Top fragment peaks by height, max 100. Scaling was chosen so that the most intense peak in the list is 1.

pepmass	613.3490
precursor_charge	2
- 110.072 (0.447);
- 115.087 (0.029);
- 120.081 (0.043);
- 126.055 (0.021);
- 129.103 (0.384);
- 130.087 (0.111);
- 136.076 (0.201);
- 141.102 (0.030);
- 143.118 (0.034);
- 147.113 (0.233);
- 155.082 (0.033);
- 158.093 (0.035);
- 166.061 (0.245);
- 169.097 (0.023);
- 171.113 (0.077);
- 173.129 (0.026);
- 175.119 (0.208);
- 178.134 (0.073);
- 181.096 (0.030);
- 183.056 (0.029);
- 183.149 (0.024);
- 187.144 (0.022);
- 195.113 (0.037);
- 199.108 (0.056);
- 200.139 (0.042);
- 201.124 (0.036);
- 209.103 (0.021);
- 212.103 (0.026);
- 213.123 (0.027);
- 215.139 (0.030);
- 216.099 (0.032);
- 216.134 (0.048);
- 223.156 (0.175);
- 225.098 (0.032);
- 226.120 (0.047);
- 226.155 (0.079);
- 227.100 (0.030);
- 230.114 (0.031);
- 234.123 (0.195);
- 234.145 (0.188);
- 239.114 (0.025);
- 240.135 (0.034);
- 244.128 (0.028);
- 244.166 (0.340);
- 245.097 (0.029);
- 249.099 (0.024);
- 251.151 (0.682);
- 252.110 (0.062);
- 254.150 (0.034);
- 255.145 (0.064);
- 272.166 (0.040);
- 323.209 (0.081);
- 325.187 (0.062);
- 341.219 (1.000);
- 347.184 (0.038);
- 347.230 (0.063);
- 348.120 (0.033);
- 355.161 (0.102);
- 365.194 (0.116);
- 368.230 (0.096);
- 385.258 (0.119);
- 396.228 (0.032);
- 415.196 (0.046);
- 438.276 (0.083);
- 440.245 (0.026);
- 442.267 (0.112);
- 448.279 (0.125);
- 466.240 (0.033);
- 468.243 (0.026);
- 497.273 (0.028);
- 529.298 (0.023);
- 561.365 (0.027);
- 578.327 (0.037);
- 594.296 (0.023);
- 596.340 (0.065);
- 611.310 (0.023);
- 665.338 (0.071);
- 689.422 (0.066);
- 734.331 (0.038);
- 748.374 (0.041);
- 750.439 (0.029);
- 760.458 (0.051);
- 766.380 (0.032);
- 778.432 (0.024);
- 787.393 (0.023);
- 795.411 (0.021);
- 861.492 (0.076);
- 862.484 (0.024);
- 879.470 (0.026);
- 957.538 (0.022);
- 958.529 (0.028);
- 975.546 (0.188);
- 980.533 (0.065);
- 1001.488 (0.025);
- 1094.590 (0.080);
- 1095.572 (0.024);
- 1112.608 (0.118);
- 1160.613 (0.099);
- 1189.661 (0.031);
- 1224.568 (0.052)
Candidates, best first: {"LHNTAGAITLSK": 0.99}
Modifications: none; Elemental formula: C53H92N16O17; Error: +0.7 ppm; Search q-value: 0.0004
Assignments:
ion	m/z
immonium H	110.07
y1-H2O	129.10
y1-NH3	130.09
y1	147.11
int. TAG-H2O	212.10
y2-H2O	216.13
a2	223.16
int. TAG	230.11
y2	234.15
b2	251.15
b3-H2O	347.18
y3	347.23
b3	365.19
b9++	440.25
y4	448.28
b4	466.24
y5	561.37
b6	594.30
b7	665.34
y7	689.42
y8	760.46
b8	778.43
b9	879.47
y10-H2O	957.54
y10-NH3	958.53
y10	975.55
y11-H2O	1094.59
y11-NH3	1095.57
y11	1112.61

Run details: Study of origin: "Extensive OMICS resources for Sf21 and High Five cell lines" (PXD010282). Organisms in this study: Spodoptera frugiperda and Trichoplusia ni. Sample details: strain: Sf21; material: cells; extract: tryptic peptides, high pH reversed-phase prefractionated; method: MaxQuant Andromeda peak list, HCD FTMS. Proteolytic enzyme: trypsin. Fragment m/z values are singly charged equivalents where a charge could be assigned, and as recorded otherwise.